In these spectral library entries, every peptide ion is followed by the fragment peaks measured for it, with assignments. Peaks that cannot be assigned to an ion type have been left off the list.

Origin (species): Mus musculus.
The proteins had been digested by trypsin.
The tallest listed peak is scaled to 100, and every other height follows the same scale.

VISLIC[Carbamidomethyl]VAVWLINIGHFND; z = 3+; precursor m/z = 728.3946
110.072 16 imm H
120.081 12 imm F
159.092 100 imm W
173.129 9 int. IS-CO
185.165 81 a2
195.087 24 int. GH
199.181 10 int. LI-CO
201.123 15 int. IS
213.160 41 b2
227.176 7 int. LI
228.134 10 int. IN
232.112 9 int. C[Carbamidomethyl]V-CO
260.106 8 int. C[Carbamidomethyl]V
282.181 16 b3-H2O
285.133 9 int. HF
286.156 7 int. VW
300.192 12 b3
308.170 7 int. IGH
314.207 10 int. ISL
331.143 19 int. C[Carbamidomethyl]VA
342.156 11 int. GHF
395.266 15 b4-H2O
413.276 12 b4
422.214 13 int. NIGH
430.212 9 int. C[Carbamidomethyl]VAV
444.226 7 int. IC[Carbamidomethyl]VA
526.360 7 b5
532.214 20 y4
572.211 13 y5-NH3
589.235 36 y5
686.399 7 b6
702.319 22 y6
785.458 7 b7
799.335 17 y7-NH3
816.362 41 y7
856.496 16 b8
912.417 11 y8-NH3
929.452 39 y8
955.562 16 b9
1025.497 9 y9-NH3
1042.537 19 y9
1141.656 9 b10
1211.578 6 y10-NH3
1228.610 15 y10
1398.717 6 y12
Posterior probability: 0.99

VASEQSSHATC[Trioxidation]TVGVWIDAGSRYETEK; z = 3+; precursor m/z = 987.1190
129.102 16 y1-H2O
130.086 11 y1-NH3
136.076 7 imm Y
143.118 15 a2
147.113 20 y1
159.092 31 imm W
171.113 17 b2
217.081 5 int. SE
258.145 12 b3
276.156 7 y2
343.176 5 int. GVW
377.203 16 y3
485.238 9 y8++
520.753 29 y9++
578.267 30 y10++
634.810 27 y11++
669.310 7 y5
719.339 7 y12-NH3++
727.848 100 y12++
777.383 14 y13++
805.893 92 y14++
826.362 10 b8
855.429 37 y15++
897.410 16 b9
905.951 35 y16++
969.458 19 y8
980.437 6 b10-H2O
981.438 11 y17++
998.451 22 b10
1040.497 26 y9
1067.483 6 y19++
1155.528 47 y10
1179.531 8 y21++
1232.491 10 b12-H2O
1268.609 24 y11
1331.566 5 b13-H2O
1454.694 25 y12
1610.777 9 y14
Posterior probability: 0.90

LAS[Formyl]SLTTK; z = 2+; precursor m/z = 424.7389
129.102 62 y1-H2O
130.086 19 y1-NH3
147.113 32 y1
157.133 100 a2
173.129 9 int. SL-CO
183.113 8 int. SL-H2O
185.128 40 b2
187.144 4 int. LT-CO
197.128 8 int. LT-H2O
201.123 73 int. SL
215.139 9 int. LT
230.150 8 y2-H2O
248.160 29 y2
349.208 29 y3
359.195 5 y7-H2O++
462.293 6 y4
549.325 11 y5
646.341 32 y6-H2O
664.350 75 y6
717.381 6 y7-H2O
735.388 86 y7
Posterior probability: 0.85
Next best: LASS[Formyl]LTTK (confidence 0.05)